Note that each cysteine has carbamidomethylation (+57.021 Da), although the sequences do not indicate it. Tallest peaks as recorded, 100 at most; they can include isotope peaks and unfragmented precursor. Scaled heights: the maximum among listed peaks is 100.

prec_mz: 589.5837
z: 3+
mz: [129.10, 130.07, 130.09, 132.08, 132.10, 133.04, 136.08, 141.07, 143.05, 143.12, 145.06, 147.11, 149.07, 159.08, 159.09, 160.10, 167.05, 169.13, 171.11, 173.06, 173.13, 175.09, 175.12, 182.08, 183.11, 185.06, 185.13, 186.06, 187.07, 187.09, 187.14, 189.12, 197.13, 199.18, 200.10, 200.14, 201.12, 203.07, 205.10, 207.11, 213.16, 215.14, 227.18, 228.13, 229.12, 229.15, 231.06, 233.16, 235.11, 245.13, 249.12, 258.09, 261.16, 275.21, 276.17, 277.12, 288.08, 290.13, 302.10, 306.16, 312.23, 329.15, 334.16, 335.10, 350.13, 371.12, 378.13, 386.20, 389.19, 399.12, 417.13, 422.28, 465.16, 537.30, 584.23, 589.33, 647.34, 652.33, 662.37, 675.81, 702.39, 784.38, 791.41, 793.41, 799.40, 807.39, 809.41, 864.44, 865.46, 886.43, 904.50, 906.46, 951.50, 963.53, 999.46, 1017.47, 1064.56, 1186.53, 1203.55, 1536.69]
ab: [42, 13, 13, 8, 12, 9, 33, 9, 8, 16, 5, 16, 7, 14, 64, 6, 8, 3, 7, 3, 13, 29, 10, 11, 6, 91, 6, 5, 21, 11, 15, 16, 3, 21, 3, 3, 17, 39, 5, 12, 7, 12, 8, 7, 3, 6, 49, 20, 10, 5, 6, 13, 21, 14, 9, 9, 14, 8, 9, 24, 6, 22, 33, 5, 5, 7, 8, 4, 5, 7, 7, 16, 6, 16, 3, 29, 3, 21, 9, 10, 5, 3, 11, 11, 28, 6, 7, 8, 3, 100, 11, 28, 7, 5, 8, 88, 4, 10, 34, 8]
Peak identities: 147.11 = y1 +K, 275.21 = y2 +K, 422.28 = y3 +F, 537.30 = y4 +D, 652.33 = y5 +D, 799.40 = y6 +F, 886.43 = y7 +S, 1017.47 = y8 +M, 1203.55 = y9 +W, 675.81 = y10^2+ +F, 1536.69 = y12 +GE, 231.06 = b2 +DD, 288.08 = b3 +G, 417.13 = b4 +E, 129.10 = y1-H2O, 130.09 = y1-NH3, 999.46 = y8-H2O, 1186.53 = y9-NH3, 399.12 = b4-H2O, 203.07 = a2, 350.13 = SFD internal, 378.13 = FDD internal, 465.16 = SFDD internal, 159.09 = Imm-W, 160.10 = Imm-W iso1
Peptide: DDGEFWMSFDDFKK - firm
Mods: none
Elemental formula: C81H107N17O26S
Theoretical neutral mass: 1765.7294 Da
Error: -0.1 ppm
Source protein: Uncharacterized protein (NEMVEDRAFT_v1g243450, A7S7W7)
Taxon: Nematostella vectensis
Precursor neutral mass: 1765.729 Da
Order not shown by the fragments: none

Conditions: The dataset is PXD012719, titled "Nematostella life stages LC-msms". Source species: Nematostella vectensis. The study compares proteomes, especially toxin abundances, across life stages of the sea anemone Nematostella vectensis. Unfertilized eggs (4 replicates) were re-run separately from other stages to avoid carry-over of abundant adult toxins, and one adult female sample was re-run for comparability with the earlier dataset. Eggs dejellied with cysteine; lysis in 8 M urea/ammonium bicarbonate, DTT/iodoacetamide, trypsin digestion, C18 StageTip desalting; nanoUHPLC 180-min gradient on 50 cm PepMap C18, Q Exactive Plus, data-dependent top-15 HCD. Proteins were cut into peptides with trypsin. Note that fragments of known charge are reported as if singly charged.